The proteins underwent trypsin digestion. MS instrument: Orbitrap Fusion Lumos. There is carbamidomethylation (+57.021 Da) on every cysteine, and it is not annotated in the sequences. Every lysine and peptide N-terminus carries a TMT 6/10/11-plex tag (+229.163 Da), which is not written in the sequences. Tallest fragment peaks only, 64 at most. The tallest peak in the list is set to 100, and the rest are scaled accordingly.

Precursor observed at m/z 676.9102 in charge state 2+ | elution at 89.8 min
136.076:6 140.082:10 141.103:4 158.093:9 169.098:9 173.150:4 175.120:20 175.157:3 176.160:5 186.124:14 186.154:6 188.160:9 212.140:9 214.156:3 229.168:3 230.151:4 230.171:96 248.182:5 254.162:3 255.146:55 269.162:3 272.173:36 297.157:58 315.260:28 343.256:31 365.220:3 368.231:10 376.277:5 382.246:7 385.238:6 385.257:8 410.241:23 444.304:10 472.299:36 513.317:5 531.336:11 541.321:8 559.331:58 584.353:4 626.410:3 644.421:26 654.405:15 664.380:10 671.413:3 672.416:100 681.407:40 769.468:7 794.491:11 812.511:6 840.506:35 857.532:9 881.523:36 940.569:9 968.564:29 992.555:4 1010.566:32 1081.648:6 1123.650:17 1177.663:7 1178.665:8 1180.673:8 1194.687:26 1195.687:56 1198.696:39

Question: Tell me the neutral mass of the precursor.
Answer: 1351.806 Da, which is the difference m/z − 1.00728 multiplied by 2.

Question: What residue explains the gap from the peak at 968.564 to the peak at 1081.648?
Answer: Gap: 113.084 | Match: leucine or isoleucine (L/I) | Residue mass: 113.084

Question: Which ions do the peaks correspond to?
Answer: 672.42 b4 | 230.17 intact tag | 297.16 internal-PAQ | 559.33 b3 | 255.15 y2-NH3 | 681.41 y6 | 272.17 y2 | 881.52 y8 | 472.30 b2 | 840.51 b6 | 1010.57 y9 | 343.26 b1 | 968.56 b7 | 315.26 a1 | 644.42 a4 | 410.24 internal-LPAQ | 175.12 y1 | 654.41 b4-H2O | 794.49 y7 | 531.34 a3 | 368.23 y3-NH3 | 444.30 a2 | 664.38 y6-NH3 | 169.10 internal-PA | 940.57 a7 | 158.09 y1-NH3 | 541.32 b3-H2O | 385.26 y3 | 769.47 b5 | 812.51 a6 | 1081.65 b8 | 513.32 y4 | 992.56 y9-H2O | 141.10 internal-PA-CO | 584.35 y5 | 254.16 y2-H2O

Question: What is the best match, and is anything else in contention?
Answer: LESLPAQLPR - firm

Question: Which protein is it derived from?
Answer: Oligodendrocyte-myelin glycoprotein (Omg, Q63912), residues 90 to 99.

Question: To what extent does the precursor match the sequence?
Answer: Theoretical m/z 676.9086; mass error +2.4 ppm.

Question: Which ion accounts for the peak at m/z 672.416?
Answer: m/z 672.416 is b4: the first 4 residues (LESL), charge 1+.

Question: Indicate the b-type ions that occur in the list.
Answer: b1, b2, b3, b4, b5, b6, b7 and b8.